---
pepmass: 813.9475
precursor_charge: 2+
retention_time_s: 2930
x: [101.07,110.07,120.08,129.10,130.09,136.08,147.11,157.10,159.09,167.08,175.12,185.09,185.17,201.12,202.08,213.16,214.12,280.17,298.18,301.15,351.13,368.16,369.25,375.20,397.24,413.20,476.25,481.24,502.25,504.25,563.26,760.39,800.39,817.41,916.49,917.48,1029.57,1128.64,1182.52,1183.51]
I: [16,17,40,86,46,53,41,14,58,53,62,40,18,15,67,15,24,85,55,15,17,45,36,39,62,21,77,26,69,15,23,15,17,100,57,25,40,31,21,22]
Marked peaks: 147.11 = y1 +K | 375.20 = y4 +GGN | 476.25 = y5 +T | 760.39 = y8 +NGI | 817.41 = y9 +G | 916.49 = y10 +V | 1029.57 = y11 +I | 1128.64 = y12 +V | 202.08 = b2 +SN | 129.10 = y1-18 | 130.09 = y1-17 | 301.15 = y3-17 | 800.39 = y9-17 | 368.16 = b4-18 | 481.24 = b5-18 | 280.17 = int PSL-18 | 298.18 = int PSL | 369.25 = int VIVG | 397.24 = int PSLV
Best match: SNPSLVIVGNGITGGNK
Probability correct: 99%
PTMs: none; Calculated monoisotopic mass: 1625.8737 Da; Share of listed intensity explained: 60%; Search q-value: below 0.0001; Protein match: Glycosyltransferase (FUT82_16500, A0A0B7GV18); Residues: 155-171

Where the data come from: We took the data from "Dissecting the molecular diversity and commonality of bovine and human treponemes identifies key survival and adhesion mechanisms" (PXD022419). Digestion enzyme: trypsin. MS/MS acquired on Q Exactive.